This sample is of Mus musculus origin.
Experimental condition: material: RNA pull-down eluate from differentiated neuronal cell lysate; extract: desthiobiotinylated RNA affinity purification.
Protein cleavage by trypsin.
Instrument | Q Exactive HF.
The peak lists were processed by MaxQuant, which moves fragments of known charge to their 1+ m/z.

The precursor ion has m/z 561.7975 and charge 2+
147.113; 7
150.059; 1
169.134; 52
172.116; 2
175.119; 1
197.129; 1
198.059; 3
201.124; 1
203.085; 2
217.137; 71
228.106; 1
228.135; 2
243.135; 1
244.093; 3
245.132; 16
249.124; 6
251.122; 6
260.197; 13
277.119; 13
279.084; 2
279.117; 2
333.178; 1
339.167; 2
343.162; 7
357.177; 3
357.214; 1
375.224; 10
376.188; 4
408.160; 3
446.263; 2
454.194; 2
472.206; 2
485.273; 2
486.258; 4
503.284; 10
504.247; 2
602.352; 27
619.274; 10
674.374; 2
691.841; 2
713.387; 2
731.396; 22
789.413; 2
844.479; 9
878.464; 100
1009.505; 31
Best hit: IMFEVQDLK
Match confidence: 99%
Other contenders: -
Mods: none
Formula: C51H83N11O15S
Explained intensity: 79%
Cleavages seen: 8 of 8
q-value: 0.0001
Organism: Mus musculus
Observed mass: 1121.580 Da
Ions assigned: 147.113 is y1, 260.197 is y2, 375.224 is y3, 503.284 is y4, 602.352 is y5, 731.396 is y6, 878.464 is y7, 1009.505 is y8, 245.132 is b2, 357.214 is y3-H2O, 485.273 is y4-H2O, 486.258 is y4-NH3, 713.387 is y6-H2O, 217.137 is a2, 228.135 is internal VQ, 244.093 is internal QD, 249.124 is internal FE-CO, 251.122 is internal MF-CO, 277.119 is internal FE, 279.117 is internal MF, 339.167 is internal EVQ-H2O, 343.162 is internal VQD, 357.177 is internal EVQ, 376.188 is internal FEV, 408.160 is internal MFE, 472.206 is internal EVQD, 504.247 is internal FEVQ